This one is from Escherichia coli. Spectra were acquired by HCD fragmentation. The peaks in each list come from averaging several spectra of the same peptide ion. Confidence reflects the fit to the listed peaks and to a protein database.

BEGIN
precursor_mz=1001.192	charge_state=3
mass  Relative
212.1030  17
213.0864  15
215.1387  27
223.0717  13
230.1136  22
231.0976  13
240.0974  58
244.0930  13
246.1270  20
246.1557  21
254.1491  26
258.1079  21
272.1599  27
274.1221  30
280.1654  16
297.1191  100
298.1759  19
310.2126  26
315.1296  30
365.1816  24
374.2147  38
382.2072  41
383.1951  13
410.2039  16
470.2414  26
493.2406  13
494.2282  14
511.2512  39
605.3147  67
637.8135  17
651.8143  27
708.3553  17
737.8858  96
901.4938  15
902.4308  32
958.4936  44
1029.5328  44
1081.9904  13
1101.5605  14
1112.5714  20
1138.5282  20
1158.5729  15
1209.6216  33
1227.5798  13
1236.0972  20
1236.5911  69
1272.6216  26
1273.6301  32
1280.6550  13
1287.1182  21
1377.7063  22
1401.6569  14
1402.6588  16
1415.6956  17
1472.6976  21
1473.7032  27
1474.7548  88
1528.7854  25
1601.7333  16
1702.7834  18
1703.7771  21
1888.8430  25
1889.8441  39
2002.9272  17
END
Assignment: PIGNLGNNVNGNHLIPPAPPLPSQTDGAAR (85%) or none of these (15%)
Calculated mass: 3000.5530 Da; Explained intensity: 32%
Fragment matches:
- int DGA, 244.0930
- y_2, 246.1557
- int LPS-H2O, 280.1654
- int LPS, 298.1759
- int DGAA, 315.1296
- b_4-NH3, 365.1816
- y_4, 374.2147
- b_4, 382.2072
- y_12 2+, 605.3147
- y_15 2+, 737.8858
- y_9, 902.4308
- y_11, 1112.5714
- y_12, 1209.6216
- y_13, 1280.6550
- y_14, 1377.7063
- y_15, 1474.7548